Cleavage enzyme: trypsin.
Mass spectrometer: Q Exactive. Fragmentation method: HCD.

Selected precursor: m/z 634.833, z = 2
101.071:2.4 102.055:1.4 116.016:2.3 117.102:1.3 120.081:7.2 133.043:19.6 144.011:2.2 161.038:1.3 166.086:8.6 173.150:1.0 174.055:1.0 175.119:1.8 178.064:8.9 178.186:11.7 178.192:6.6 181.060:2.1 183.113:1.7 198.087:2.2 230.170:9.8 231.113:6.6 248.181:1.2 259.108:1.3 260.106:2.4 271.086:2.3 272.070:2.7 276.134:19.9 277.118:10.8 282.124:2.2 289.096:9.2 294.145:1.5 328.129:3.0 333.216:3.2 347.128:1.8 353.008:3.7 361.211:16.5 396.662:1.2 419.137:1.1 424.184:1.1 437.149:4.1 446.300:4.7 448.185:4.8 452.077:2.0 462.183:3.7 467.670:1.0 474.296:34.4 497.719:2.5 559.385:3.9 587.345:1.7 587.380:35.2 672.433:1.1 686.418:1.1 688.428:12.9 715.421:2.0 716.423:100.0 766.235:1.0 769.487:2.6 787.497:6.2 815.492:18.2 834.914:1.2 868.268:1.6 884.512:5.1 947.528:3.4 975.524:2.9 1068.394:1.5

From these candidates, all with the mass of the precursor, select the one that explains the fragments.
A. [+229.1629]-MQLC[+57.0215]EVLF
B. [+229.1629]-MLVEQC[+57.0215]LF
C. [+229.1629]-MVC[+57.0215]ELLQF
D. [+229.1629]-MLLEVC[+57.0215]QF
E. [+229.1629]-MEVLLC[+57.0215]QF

[+229.1629]-MLLEVC[+57.0215]QF, listed as D.

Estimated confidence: 0.99
Peak identities:
m/z 716.423: b4
m/z 587.380: b3
m/z 474.296: b2
m/z 276.134: y2-H2O
m/z 133.043: imm. C(cam)
m/z 815.492: b5
m/z 361.211: b1
m/z 688.428: a4
m/z 277.118: y2-NH3
m/z 230.170: whole tag
m/z 289.096: internal-C[+57.0215]Q
m/z 166.086: y1
m/z 120.081: imm. F
m/z 787.497: a5
m/z 446.300: a2
m/z 437.149: y3-NH3
m/z 559.385: a3
m/z 947.528: a6
m/z 333.216: a1
m/z 975.524: b6
m/z 101.071: imm. Q
m/z 260.106: internal-VC[+57.0215]
m/z 294.145: y2
m/z 102.055: imm. E